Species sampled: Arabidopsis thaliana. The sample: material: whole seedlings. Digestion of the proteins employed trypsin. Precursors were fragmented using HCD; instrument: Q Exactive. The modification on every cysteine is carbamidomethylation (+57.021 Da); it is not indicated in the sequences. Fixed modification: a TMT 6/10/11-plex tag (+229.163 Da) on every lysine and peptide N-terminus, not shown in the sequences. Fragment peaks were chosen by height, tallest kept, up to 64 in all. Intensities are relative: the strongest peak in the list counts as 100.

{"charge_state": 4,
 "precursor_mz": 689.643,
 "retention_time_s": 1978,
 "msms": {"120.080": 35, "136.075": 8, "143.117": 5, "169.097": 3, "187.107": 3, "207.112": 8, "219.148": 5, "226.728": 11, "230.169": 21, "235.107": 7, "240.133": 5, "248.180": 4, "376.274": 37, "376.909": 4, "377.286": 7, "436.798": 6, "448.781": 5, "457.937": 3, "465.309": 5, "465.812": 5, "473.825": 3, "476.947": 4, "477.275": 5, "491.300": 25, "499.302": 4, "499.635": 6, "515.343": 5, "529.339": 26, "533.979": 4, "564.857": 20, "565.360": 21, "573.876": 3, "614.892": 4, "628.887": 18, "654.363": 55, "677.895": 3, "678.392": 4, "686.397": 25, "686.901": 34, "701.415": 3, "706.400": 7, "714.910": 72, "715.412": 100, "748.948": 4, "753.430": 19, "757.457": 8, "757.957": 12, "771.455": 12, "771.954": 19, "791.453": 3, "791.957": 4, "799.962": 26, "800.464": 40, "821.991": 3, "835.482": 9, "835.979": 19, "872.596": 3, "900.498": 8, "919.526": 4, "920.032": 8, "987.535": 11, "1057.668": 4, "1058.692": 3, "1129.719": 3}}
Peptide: KVSVGQAQDGIGAVSFVYDK, 99%
Mods: only the fixed ones | Matched intensity: 83% | Cleavages seen: 16 of 19 | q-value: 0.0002 | Order taken from the database: K1-V4
Assignments: Imm-F at 120.080; Imm-Y at 136.075; internal VS-H2O at 169.097; internal VS at 187.107; internal SF-CO at 207.112; whole tag at 230.169; internal SF at 235.107; y1 at 376.274; b4^2 at 436.798; b5^2 at 465.309; b5^2 13C at 465.812; y2 at 491.300; b6^2 at 529.339; b7^2 at 564.857; b7^2 13C at 565.360; b8^2 at 628.887; y3 at 654.363; b9^2 at 686.397; b9^2 13C at 686.901; b10-NH3^2 at 706.400; b10^2 at 714.910; b10^2 13C at 715.412; y4 at 753.430; b11^2 at 771.455; b11^2 13C at 771.954; b12-NH3^2 at 791.453; b12-NH3^2 13C at 791.957; b12^2 at 799.962; b12^2 13C at 800.464; b13^2 at 835.482; b4 at 872.596; y5 at 900.498; b15-H2O^2 at 919.526; b15-H2O^2 13C at 920.032; y6 at 987.535; b6 at 1057.668